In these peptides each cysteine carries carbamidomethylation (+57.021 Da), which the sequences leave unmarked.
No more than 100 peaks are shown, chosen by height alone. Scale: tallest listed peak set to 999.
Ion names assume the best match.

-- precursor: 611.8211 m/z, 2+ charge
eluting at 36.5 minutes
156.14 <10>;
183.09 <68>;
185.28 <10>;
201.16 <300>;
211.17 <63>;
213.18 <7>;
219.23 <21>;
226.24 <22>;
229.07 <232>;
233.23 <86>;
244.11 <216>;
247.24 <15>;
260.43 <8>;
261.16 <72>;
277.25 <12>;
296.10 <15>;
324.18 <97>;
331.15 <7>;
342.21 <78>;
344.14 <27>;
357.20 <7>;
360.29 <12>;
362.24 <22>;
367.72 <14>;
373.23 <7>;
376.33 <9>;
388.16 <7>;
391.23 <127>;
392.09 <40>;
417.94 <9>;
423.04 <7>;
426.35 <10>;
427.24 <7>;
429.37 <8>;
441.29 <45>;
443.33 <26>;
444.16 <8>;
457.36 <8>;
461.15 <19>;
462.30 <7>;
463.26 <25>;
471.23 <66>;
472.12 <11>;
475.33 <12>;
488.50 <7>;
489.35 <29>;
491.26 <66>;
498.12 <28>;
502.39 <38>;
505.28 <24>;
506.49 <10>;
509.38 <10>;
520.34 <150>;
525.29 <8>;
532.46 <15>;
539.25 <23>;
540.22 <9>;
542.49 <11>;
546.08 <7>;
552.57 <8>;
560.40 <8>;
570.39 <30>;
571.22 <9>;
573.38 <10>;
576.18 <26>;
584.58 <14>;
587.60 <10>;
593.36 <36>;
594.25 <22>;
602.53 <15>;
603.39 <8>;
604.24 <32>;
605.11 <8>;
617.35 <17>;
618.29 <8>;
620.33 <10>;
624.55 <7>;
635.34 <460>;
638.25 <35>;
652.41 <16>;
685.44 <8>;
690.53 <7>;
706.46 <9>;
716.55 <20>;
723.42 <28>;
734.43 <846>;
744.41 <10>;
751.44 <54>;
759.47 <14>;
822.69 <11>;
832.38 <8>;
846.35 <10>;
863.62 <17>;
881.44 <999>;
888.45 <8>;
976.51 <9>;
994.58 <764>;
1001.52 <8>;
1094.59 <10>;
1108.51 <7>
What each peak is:
* 244.11 = y2 +PK
* 391.23 = y3 +F
* 520.34 = y4 +E
* 635.34 = y5 +D
* 734.43 = y6 +V
* 881.44 = y7 +F
* 441.29 = y7 2+
* 994.58 = y8 +L
* 229.07 = b2 +EV
* 342.21 = b3 +L
* 489.35 = b4 +F
* 226.24 = y2-H2O
* 502.39 = y4-H2O
* 211.17 = b2-H2O
* 324.18 = b3-H2O
* 471.23 = b4-H2O
* 570.39 = b5-H2O
* 201.16 = a2
* 392.09 = y3 M+1
* 472.12 = b4-H2O M+1
* 571.22 = b5-H2O M+1
Candidate: EVLFVDEFPK
Confidence in the match: 0.99
Elemental formula: C59H87N11O17; Calculated mass: 1221.6281 Da; Mass error: -0.4 ppm; Share of listed intensity explained: 78%; Backbone bonds with an ion: 7 of 9; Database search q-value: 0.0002; Measured neutral mass: 1221.628 Da; Residues whose order the peaks leave open: E1-V2, P9-K10

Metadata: Recorded for this sample: run type: fraction series; organism: Candidatus Nanohaloarchaeum antarcticus with Halorubrum lacusprofundi (enrichment co-culture); material: cells (whole cell protein extract); extract: SDS-PAGE gel slice, in-gel trypsin digest; fraction: gel slice 95-175 kDa. Proteins were subjected to digestion with trypsin. MS used: Orbitrap Fusion Lumos. MS2 resolution: low (0.5 m/z tolerance).